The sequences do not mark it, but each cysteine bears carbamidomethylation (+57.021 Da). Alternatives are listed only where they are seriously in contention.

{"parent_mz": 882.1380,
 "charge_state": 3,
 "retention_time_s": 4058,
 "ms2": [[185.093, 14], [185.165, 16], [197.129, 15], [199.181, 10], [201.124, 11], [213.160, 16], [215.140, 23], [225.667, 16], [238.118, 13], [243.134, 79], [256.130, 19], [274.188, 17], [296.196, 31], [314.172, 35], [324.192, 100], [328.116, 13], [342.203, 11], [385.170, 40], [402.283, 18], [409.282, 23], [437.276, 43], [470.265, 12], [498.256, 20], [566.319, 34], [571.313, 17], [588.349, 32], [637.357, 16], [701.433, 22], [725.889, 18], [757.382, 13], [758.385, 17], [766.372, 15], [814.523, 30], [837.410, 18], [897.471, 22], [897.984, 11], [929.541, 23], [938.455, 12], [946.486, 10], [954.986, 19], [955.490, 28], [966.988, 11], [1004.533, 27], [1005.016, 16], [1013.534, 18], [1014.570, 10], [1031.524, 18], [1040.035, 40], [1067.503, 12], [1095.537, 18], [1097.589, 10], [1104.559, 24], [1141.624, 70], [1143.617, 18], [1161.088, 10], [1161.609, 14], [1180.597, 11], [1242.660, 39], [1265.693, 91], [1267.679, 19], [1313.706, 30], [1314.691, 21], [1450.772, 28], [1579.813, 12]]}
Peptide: (pyro)-QLVLEAVDTLEHATPDDILGEVRK, probability 99%
Modifications: cyclisation to pyroglutamate on the N-terminus | Monoisotopic mass: 2643.3756 Da | Mass error: +6.3 ppm | Explained intensity: 68% | Backbone bonds with an ion: 16 of 23 | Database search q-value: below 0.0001 | Protein's organism: Streptomyces peucetius | Stretches of unproven order: Q1-V3, T9-L10, P15-D16, G20-E21, V22-K24
Peak labels: 185.17: internal-LV-CO | 197.13: a(2) | 213.16: internal-LV | 215.14: internal-TL | 243.13: internal-LE | 296.20: a(3) | 314.17: internal-LEA | 324.19: b(3) | 328.12: internal-PDD | 342.20: internal-VLE | 385.17: internal-ATPD | 402.28: y(3) | 409.28: a(4) | 437.28: b(4) | 566.32: b(5) | 571.31: y(10)++ | 588.35: y(5) | 637.36: b(6) | 701.43: y(6) | 725.89: y(13)++ | 814.52: y(7) | 897.47: y(16)++ | 929.54: y(8) | 946.49: y(17)-NH3++ | 954.99: y(17)++ | 955.49: y(17)++ 13C | 1004.53: y(18)++ | 1031.52: y(19)-NH3++ | 1040.04: y(19)++ | 1104.56: y(20)++ | 1141.62: y(10) | 1161.09: y(21)++ | 1242.66: y(11) | 1313.71: y(12) | 1450.77: y(13) | 1579.81: y(14)

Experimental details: Biological source: Streptomyces peucetius subsp. caesius. Proteins were digested with trypsin. Peptides were fragmented with HCD and the spectra were recorded on Q Exactive HF.